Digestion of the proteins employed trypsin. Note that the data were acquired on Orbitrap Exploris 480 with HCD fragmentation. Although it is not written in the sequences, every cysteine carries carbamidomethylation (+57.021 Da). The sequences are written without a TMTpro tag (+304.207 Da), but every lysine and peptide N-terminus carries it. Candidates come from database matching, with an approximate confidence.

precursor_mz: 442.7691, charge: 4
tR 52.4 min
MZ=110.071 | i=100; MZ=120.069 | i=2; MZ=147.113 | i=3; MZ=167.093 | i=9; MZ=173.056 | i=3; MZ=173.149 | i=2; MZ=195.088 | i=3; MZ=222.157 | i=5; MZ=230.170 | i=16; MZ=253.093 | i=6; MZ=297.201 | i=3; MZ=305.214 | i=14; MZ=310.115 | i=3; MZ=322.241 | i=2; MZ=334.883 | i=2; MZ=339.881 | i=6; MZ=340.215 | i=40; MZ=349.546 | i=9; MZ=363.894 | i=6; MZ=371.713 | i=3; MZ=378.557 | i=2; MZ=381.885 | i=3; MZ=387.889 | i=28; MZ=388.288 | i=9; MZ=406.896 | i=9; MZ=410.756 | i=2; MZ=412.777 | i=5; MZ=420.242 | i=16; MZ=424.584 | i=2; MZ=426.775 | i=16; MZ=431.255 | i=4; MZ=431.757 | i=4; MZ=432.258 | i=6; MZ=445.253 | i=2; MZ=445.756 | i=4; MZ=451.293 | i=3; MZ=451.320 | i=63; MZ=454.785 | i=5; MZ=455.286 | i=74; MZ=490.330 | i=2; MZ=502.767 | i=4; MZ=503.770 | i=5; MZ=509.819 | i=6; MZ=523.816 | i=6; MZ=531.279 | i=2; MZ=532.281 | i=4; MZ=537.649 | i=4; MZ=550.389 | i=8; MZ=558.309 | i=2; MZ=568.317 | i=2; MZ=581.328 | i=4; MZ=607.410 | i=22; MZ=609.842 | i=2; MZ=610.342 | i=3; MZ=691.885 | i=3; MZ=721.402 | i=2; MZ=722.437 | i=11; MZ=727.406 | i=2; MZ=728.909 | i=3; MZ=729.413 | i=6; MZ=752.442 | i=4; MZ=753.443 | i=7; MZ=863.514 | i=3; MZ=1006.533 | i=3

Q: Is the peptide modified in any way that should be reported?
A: None to report.

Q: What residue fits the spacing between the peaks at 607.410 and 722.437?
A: For a gap of 115.027, the match is aspartate (D), with residue mass 115.027.

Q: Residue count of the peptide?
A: It has 8 residues.

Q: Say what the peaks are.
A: 451.320: y1; 550.389: y2; 607.410: y3; 722.437: y4; 420.242: b1; 426.775: b2++; 455.286: b3++; 523.816: b4++; 349.546: b4+++; 581.328: b5++; 387.889: b5+++; 609.842: b6++; 406.896: b6+++; 167.093: int(GH-CO); 173.056: int(DG); 195.088: int(GH); 253.093: int(HD); 310.115: int(GHD); 490.330: int(KG); 110.071: immonium H; 305.214: cleaved tag; 610.342: b6++ M+1

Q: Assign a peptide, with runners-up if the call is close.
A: DKGHDGVK
Match probability: 99%

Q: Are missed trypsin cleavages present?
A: Cleavage did not occur after K2; the total is 1.

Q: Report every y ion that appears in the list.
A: y1, y2, y3 and y4.

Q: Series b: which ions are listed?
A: b1, b2, b3, b4, b5 and b6.

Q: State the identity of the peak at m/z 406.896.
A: m/z 406.896, ion b6+++, the first 6 residues (DKGHDG), charge 3+.